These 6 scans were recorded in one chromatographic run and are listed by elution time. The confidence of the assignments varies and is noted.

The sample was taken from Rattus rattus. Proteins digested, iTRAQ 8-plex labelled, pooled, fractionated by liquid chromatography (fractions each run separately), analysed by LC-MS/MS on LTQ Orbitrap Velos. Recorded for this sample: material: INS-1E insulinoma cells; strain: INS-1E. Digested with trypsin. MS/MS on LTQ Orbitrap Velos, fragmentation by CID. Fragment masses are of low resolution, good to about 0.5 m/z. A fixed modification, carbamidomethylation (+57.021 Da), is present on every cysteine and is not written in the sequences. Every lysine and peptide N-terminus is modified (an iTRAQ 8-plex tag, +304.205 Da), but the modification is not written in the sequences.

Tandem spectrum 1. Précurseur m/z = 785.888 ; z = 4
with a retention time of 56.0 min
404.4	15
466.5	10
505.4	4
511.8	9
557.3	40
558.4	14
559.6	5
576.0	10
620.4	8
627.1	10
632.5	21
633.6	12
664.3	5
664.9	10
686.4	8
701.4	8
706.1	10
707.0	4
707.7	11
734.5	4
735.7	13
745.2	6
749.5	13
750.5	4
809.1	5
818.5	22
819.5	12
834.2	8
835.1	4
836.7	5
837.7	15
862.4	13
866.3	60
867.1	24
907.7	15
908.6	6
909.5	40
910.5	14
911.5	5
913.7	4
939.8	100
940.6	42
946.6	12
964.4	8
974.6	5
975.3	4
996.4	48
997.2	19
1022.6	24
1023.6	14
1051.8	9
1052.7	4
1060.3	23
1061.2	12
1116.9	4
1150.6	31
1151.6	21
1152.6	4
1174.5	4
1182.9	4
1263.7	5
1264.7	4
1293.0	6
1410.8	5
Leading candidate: VTDECIQIM(ox)GGM(diox)GFMKEPGVER
Probability correct: 60%
Next best: VTDECIQIM(ox)GGMGFM(diox)KEPGVER (prob. 25%)
Peak labels, assuming the first: {"y5": 557.3, "y6": 686.4, "y11(2+)": 809.1, "y12(2+)": 837.7, "y13(2+)": 866.3, "y14(2+)": 939.8, "y15(2+)": 996.4, "y16(2+)": 1060.3, "y17(2+)": 1116.9, "b1": 404.4, "b2": 505.4, "b3": 620.4, "b4": 749.5, "b5": 909.5, "b6": 1022.6, "b6(2+)": 511.8, "b7": 1150.6, "b7(2+)": 576.0, "b8": 1263.7, "b8(2+)": 632.5, "b9": 1410.8, "b9(2+)": 706.1, "b14(2+)": 946.6, "b17(2+)": 1293.0, "y5 13C": 558.4, "b4 13C": 750.5, "b5 13C": 910.5, "b6 13C": 1023.6, "b7 13C": 1151.6, "b8 13C": 1264.7}

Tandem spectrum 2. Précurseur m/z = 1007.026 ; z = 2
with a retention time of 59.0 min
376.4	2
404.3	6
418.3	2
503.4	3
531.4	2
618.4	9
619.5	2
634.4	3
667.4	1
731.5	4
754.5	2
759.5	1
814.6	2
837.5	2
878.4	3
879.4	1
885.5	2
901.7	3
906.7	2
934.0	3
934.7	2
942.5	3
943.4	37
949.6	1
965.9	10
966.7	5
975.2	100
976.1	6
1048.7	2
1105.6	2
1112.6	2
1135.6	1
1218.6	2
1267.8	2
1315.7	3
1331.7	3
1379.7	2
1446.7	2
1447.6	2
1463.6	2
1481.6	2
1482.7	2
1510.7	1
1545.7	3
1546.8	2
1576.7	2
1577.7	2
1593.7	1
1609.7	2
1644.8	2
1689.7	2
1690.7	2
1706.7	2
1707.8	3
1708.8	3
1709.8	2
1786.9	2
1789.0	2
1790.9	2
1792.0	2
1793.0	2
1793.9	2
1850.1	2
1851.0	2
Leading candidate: VVDLM(ox)AYM(diox)ASKE
Probability correct: 40%
Peak labels: {"y3": 667.4, "y5": 901.7, "y11": 1609.7, "b1": 404.3, "b2": 503.4, "b3": 618.4, "b4": 731.5, "b5": 878.4, "b6": 949.6, "b7": 1112.6, "b3 13C": 619.5, "b5 13C": 879.4}

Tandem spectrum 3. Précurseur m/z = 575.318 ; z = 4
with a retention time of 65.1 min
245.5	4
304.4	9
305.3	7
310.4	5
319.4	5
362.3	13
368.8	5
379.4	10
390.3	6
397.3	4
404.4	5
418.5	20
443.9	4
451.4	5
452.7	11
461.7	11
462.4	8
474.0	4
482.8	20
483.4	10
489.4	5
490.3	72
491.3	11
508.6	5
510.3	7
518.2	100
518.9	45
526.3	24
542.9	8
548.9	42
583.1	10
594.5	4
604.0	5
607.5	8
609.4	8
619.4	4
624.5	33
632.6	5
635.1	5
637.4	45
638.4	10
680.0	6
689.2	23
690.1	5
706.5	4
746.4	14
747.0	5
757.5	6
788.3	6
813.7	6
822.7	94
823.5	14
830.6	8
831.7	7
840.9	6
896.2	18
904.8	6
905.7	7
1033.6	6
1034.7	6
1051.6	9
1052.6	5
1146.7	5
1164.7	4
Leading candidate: GQFST(-h2o)DELVAEVEKR
Probability correct: 50%
Next best: GQFS(-h2o)TDELVAEVEKR (prob. 35%)
Peak labels, assuming the first: {"y2": 607.5, "y2(2+)": 304.4, "y3(2+)": 368.8, "y4(2+)": 418.5, "y5(2+)": 482.8, "y7(3+)": 379.4, "y8(2+)": 624.5, "y9(2+)": 689.2, "y10(2+)": 746.4, "y11(2+)": 788.3, "b1": 362.3, "b2": 490.3, "b3": 637.4, "b7": 1051.6, "b7(2+)": 526.3, "b8": 1164.7, "b8(2+)": 583.1, "b9(2+)": 632.6, "y12-18(2+)": 822.7, "y12-18(3+)": 548.9, "y13-18(2+)": 896.2, "b3-18": 619.4, "b4-18": 706.5, "b7-18": 1033.6, "a2": 462.4, "a3": 609.4, "b2 13C": 491.3, "b3 13C": 638.4, "b7 13C": 1052.6}

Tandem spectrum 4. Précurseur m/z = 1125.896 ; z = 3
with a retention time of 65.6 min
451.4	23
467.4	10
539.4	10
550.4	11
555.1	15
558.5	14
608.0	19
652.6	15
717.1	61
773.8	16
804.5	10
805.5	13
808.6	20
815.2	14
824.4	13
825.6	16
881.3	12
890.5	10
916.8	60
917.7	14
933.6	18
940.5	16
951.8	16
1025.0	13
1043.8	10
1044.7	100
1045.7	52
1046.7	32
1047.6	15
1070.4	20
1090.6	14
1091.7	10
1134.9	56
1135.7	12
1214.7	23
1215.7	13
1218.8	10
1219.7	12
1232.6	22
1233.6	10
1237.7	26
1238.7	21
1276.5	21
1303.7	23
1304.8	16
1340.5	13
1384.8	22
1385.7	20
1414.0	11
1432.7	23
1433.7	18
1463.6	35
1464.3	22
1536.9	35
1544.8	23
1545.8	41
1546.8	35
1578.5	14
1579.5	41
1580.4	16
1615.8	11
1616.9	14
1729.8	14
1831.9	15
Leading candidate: AYHEQLSVAEITNACFEPAN(deam)QM(ox)VK
Probability correct: 98%
Formula: C133[13C]14H231N37[15N]2O47S2
Peak labels: {"y1": 451.4, "y2": 550.4, "y4": 825.6, "y5": 940.5, "y7(2+)": 555.1, "y8": 1237.7, "y9": 1384.8, "y10": 1544.8, "y11": 1615.8, "y12": 1729.8, "b2": 539.4, "b4": 805.5, "b5": 933.6, "b5(2+)": 467.4, "b8": 1232.6, "b9": 1303.7, "b9(2+)": 652.6, "b10": 1432.7, "b10(2+)": 717.1, "b11": 1545.8, "b11(2+)": 773.8, "b12(2+)": 824.4, "b13(2+)": 881.3, "b14": 1831.9, "b14(2+)": 916.8, "b16(2+)": 1070.4, "b17(2+)": 1134.9, "b19(2+)": 1218.8, "b20(2+)": 1276.5, "b21(2+)": 1340.5, "b22(2+)": 1414.0, "b23(2+)": 1463.6, "y7-18": 1090.6, "y8-18": 1219.7, "b8-18": 1214.7, "y7-18 13C": 1091.7, "b8 13C": 1233.6, "y8 13C": 1238.7, "b9 13C": 1304.8, "y9 13C": 1385.7, "b10 13C": 1433.7, "b11 13C": 1546.8, "y11 13C": 1616.9}

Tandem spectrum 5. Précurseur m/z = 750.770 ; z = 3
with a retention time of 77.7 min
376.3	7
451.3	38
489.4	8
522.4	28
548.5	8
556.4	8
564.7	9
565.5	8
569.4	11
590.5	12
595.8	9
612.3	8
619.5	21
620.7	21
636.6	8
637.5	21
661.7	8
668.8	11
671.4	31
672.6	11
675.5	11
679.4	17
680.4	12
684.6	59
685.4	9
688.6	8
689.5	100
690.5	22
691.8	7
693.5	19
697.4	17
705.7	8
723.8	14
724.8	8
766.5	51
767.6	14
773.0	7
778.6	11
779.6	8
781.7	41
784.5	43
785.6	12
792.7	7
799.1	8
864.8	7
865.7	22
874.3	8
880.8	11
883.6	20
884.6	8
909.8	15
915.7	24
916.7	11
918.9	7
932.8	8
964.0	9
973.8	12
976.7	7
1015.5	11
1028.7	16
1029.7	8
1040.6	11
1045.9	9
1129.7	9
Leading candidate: ALTVPELT(-h2o)QQVFDAK
Probability correct: 70%
Next best: ALTVPELTQQVFD(-h2o)AK (prob. 5%)
Peak labels, assuming the first: {"y1": 451.3, "y2": 522.4, "y3": 637.5, "y4": 784.5, "y5": 883.6, "y11(2+)": 781.7, "b1": 376.3, "b2": 489.4, "b3": 590.5, "b4": 689.5, "b6": 915.7, "b7": 1028.7, "b8(2+)": 556.4, "b10(2+)": 684.6, "y3-18": 619.5, "y4-18": 766.5, "b10-18(2+)": 675.5, "b4 13C": 690.5, "y4-18 13C": 767.6, "y4 13C": 785.6, "y5 13C": 884.6, "b6 13C": 916.7, "b7 13C": 1029.7}

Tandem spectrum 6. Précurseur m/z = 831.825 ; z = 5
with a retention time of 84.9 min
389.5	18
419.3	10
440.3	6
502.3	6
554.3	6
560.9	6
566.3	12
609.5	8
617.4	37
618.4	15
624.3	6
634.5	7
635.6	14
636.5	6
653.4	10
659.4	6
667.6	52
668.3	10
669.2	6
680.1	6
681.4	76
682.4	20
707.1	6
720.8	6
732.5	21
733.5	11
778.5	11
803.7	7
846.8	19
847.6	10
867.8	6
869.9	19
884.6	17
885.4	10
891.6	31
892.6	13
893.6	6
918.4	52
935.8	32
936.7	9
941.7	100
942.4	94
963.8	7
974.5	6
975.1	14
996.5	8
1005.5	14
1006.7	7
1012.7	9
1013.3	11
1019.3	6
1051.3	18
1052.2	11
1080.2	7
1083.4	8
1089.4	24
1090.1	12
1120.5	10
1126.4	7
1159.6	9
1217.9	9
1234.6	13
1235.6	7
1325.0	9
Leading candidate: unassigned